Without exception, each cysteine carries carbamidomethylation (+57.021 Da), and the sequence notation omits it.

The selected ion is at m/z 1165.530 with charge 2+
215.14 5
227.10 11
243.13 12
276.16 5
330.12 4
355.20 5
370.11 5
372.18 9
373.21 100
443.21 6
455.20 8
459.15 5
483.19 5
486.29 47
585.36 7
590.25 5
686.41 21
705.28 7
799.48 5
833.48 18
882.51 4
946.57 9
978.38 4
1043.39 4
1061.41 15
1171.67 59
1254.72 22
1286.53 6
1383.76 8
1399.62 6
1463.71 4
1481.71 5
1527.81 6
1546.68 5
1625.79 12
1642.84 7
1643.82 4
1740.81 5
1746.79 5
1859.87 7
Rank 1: IEEAM[Oxidation]DGSET[Phospho]PQLFTVLPEK, probability 98%
Elemental formula: C98H157N22O39PS; Theoretical neutral mass: 2329.0437 Da; Share of listed intensity explained: 90%; Bond coverage: 14 of 19; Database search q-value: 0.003; Organism: Homo sapiens; Observed mass: 2329.045 Da; Residues whose order the peaks leave open: I1-E2, G7-E9, P11-Q12, E19-K20
Marked peaks:
373.21 → y3
1171.67 → y10
486.29 → y4
1254.72 → y11-H3PO4
686.41 → y6
833.48 → y7
1061.41 → b10-H3PO4
243.13 → b2
1625.79 → y14
227.10 → PE internal
946.57 → y8
372.18 → b3
1383.76 → y12-H3PO4
1642.84 → y15-H3PO4
1859.87 → b17-H3PO4
705.28 → b6
585.36 → y5
443.21 → b4
1286.53 → b12-H3PO4
1399.62 → b13-H3PO4
1527.81 → y14-H3PO4
215.14 → a2
1740.81 → y15
276.16 → y2
1546.68 → b14-H3PO4
355.20 → y3-H2O
590.25 → b5
1746.79 → b16-H3PO4
978.38 → b9
1463.71 → y12-H2O

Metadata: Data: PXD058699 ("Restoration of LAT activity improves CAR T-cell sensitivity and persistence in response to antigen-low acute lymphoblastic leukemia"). The sample under study is from Homo sapiens. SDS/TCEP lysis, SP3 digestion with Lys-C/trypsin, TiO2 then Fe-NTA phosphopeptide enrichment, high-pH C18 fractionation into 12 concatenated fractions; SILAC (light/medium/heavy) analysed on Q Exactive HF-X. Proteins were proteolysed with trypsin. Instrument = Q Exactive HF-X. The peak lists were processed by MaxQuant, which moves fragments of known charge to their 1+ m/z.